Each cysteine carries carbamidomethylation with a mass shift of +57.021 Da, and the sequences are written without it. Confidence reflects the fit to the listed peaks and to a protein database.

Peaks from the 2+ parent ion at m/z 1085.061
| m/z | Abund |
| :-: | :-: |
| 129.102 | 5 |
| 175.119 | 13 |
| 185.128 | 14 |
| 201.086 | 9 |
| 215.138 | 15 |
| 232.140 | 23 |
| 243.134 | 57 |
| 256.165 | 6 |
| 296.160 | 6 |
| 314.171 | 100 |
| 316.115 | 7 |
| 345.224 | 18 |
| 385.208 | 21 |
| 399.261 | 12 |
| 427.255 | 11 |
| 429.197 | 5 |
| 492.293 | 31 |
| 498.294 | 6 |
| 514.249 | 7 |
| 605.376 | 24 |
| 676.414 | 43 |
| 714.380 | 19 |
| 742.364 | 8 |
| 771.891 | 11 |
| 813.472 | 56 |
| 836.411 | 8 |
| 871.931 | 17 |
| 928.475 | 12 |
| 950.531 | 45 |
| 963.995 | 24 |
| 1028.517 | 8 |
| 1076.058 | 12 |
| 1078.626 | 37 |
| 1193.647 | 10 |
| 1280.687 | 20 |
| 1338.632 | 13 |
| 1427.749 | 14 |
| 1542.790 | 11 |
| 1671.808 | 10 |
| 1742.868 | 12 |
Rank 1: IEALAEDFSDKHHALFLGR [confident]
Modifications: none | Share of listed intensity explained: 98%
Interpreted peaks: 175.119: y1+, 232.140: y2+, 345.224: y3+, 492.293: y4+, 605.376: y5+, 676.414: y6+, 813.472: y7+, 950.531: y8+, 1078.626: y9+, 1193.647: y10+, 1280.687: y11+, 1427.749: y12+, 714.380: y12++, 1542.790: y13+, 771.891: y13++, 1671.808: y14+, 836.411: y14++, 1742.868: y15+, 871.931: y15++, 928.475: y16++, 963.995: y17++, 1028.517: y18++, 243.134: b2+, 314.171: b3+, 427.255: b4+, 498.294: b5+, 742.364: b7+, 296.160: b3-H2O+, 1338.632: b12-H2O+, 215.138: a2+, 399.261: a4+, 1076.058: precursor-H2O++, 185.128: int(AL), 201.086: int(EA), 256.165: int(ALA), 316.115: int(AED), 385.208: int(EALA), 429.197: int(LAED)

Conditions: The sample was digested using trypsin. The instrument in this experiment was Q Exactive HF; ions were fragmented by HCD.